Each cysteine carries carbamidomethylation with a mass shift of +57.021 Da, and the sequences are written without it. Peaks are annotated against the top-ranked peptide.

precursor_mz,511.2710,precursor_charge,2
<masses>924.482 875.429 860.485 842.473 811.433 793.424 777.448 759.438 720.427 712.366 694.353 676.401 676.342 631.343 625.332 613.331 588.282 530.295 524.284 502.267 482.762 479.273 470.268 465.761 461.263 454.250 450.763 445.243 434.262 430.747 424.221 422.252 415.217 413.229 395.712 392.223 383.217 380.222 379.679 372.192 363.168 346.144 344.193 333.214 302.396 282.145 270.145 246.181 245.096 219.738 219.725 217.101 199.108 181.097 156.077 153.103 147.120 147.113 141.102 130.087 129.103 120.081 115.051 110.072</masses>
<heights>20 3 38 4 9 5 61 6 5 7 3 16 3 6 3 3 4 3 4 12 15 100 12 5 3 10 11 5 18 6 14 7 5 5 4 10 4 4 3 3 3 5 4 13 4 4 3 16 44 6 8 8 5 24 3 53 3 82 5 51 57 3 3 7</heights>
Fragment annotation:
147.113: y1
246.181: y2
333.214: y3
434.262: y4
676.401: y5
777.448: y6
924.482: y7
245.096: b2
346.144: b3
588.282: b4
875.429: b7
129.103: y1-18
130.087: y1-17
759.438: y6-18
380.222: y6-18^2
860.485: y7-64
181.097: b2-64
282.145: b3-64
524.284: b4-64
625.332: b5-64
712.366: b6-64
379.679: b6-18^2
811.433: b7-64
217.101: a2
479.273: parent-64^2
502.267: parent-18^2
344.193: int TK[GG]
445.243: int TK[GG]T
530.295: int K[GG]TSV
Proposed peptides: {"PM[Oxidation]TK[GG]TSVK": "99%"}
Modified residues: oxidation on M2 and a diglycine remnant of ubiquitin on K4; Theoretical neutral mass: 1020.5274 Da; Matched intensity: 72%; Bond coverage: 7 of 7; Protein match: WASH complex subunit 4 (WASHC4, Q2M389); Position in protein: 467-474; Observed mass: 1020.527 Da; Residues whose order the peaks leave open: none

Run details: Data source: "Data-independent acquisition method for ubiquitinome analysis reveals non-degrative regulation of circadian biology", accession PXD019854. Organism(s): Homo sapiens. Recorded for this sample: strain: U2OS; material: cells; treatment: MG132 (proteasome inhibitor); dose: 10 µM; time: 4 h; medium: DMEM with 10% fetal bovine serum; extract: diGly (K-ε-GG) antibody enrichment; fraction: pool P1. Enzymatic digestion was performed using trypsin. Fragmentation: HCD; instrument: Q Exactive.